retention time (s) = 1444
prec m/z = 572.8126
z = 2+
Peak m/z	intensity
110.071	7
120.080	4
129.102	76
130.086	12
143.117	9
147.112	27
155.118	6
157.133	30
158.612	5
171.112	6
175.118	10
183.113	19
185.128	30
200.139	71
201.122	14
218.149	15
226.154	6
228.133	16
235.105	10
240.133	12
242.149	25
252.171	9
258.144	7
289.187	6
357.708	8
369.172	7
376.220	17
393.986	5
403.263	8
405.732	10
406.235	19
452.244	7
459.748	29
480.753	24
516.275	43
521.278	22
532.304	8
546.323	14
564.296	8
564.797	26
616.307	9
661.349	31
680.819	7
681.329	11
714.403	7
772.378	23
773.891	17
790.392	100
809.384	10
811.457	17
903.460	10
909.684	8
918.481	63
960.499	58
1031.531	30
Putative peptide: IAGLEEEKQK
Match probability: 99%
PTMs: none
Molecular formula: C49H85N13O18
Calculated mass: 1143.6136 Da
Protein match: Golgin subfamily B member 1 (GOLGB1, Q14789)
Protein positions: 1849-1858
Observed mass: 1143.611 Da
Order not fixed by the main ion series: K8-Q9
Fragment matches: 147.112 y1 +K; 403.263 y3 +KQ; 532.304 y4 +E; 661.349 y5 +E; 790.392 y6 +E; 452.244 y7++ +L; 960.499 y8 +G; 480.753 y8++; 1031.531 y9 +A; 516.275 y9++; 185.128 b2 +IA; 242.149 b3 +G; 129.102 y1-H2O; 130.086 y1-NH3; 258.144 y2-NH3; 772.378 y6-H2O; 157.133 a2; 564.296 prec-NH3++; 143.117 int(GL-CO); 171.112 int(GL)
Looks chimeric with: NLKEDGISAAK (2+, m/z 573.31): 218.149 y2; 228.133 b2; 289.187 y3; 376.220 y4; 546.323 y6; 918.481 y9

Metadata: The sample was prepared from Homo sapiens. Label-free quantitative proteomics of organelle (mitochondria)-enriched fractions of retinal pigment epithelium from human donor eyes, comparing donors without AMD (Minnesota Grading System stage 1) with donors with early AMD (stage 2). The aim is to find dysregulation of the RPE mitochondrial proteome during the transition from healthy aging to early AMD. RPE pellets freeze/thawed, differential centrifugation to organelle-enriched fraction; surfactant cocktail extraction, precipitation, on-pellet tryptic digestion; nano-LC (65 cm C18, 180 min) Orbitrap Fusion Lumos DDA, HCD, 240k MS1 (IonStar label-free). Recorded for this sample: material: retinal pigment epithelium, organelle-enriched fraction; clinical group: early AMD (Minnesota Grading System stage 2). Proteolytic enzyme: trypsin. Instrument for these spectra: Orbitrap Fusion Lumos.